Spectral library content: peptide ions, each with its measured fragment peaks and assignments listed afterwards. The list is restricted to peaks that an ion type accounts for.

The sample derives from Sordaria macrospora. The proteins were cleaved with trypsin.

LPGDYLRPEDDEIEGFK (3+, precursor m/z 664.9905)
  [1610.770]=708 <y13>
  [1400.627]=70 <b12>
  [1178.517]=149 <y10>
  [940.442]=323 <y16++>
  [891.915]=1000 <y15++>
  [863.397]=144 <y14++>
  [837.400]=149 <y7>
  [722.367]=149 <y6>
  [627.296]=355 <b11-H2O++>
  [593.329]=102 <y5>
  [480.244]=199 <y4>
  [462.233]=82 <y4-H2O>
  [351.202]=430 <y3>
  [294.180]=166 <y2>
  [270.109]=287 <PGD internal>
  [211.144]=96 <b2>
  [183.149]=238 <a2>
Match probability: 99%

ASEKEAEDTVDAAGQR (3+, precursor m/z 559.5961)
  [961.414]=130 <b9>
  [943.400]=188 <b9-H2O>
  [932.443]=15 <y9>
  [860.364]=133 <b8>
  [842.347]=32 <b8-H2O>
  [745.335]=111 <b7>
  [716.368]=100 <y7>
  [617.300]=1000 <y6>
  [616.294]=57 <b6>
  [600.275]=23 <y6-NH3>
  [599.289]=17 <y6-H2O>
  [545.255]=36 <b5>
  [527.243]=20 <b5-H2O>
  [502.273]=330 <y5>
  [481.207]=38 <b9++>
  [472.202]=40 <b9-H2O++>
  [431.237]=244 <y4>
  [414.210]=24 <y4-NH3>
  [360.199]=239 <y3>
  [343.171]=26 <y3-NH3>
  [270.108]=22 <b3-H2O>
  [217.082]=23 <SE internal>
  [215.102]=27 <VD internal>
  [199.072]=19 <SE-H2O internal>
  [187.071]=30 <DA internal>
  [186.087]=17 <GQ internal>
  [175.119]=70 <y1>
  [159.077]=76 <b2>
Match probability: 99%

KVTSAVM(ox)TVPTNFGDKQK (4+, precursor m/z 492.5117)
  [1034.527]=1000 <y9>
  [937.471]=138 <y8>
  [836.423]=212 <y7>
  [834.441]=72 <b8>
  [819.395]=60 <y7-NH3>
  [816.427]=149 <b8-H2O>
  [733.398]=87 <b7>
  [722.383]=106 <y6>
  [632.265]=59 <PTNFGD internal>
  [586.356]=383 <b6>
  [575.315]=118 <y5>
  [487.287]=224 <b5>
  [470.261]=49 <b5-NH3>
  [403.267]=76 <y3>
  [359.193]=66 <VTSA internal>
  [348.158]=49 <VM(ox)T internal>
  [249.090]=67 <M(ox)T internal>
  [231.079]=60 <M(ox)T-H2O internal>
  [199.108]=70 <PT internal>
  [171.112]=91 <AV internal>
  [147.113]=59 <y1>
Match probability: 99%

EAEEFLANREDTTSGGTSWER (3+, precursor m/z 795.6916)
  [2037.908]=204 <y18-H2O>
  [1779.818]=875 <y16>
  [1666.734]=1000 <y15>
  [1595.693]=393 <y14>
  [1578.684]=80 <y14-NH3>
  [1481.645]=83 <y13>
  [1325.548]=100 <y12>
  [1286.545]=94 <b11-H2O>
  [1092.998]=96 <y19++>
  [1081.488]=335 <y10>
  [1028.475]=109 <y18++>
  [980.437]=278 <y9>
  [963.955]=241 <y17++>
  [881.909]=93 <y16-NH3++>
  [879.396]=783 <y8>
  [825.365]=104 <y15-NH3++>
  [792.362]=716 <y7>
  [735.339]=232 <y6>
  [588.228]=189 <b5-H2O>
  [577.273]=110 <y4>
  [441.161]=396 <b4-H2O>
  [330.129]=139 <b3>
  [312.118]=249 <b3-H2O>
  [259.092]=294 <EE internal>
  [241.081]=236 <EE-H2O internal>
  [201.087]=186 <b2>
  [183.076]=212 <b2-H2O>
  [175.118]=160 <y1>
  [173.092]=234 <a2>
Match probability: 99%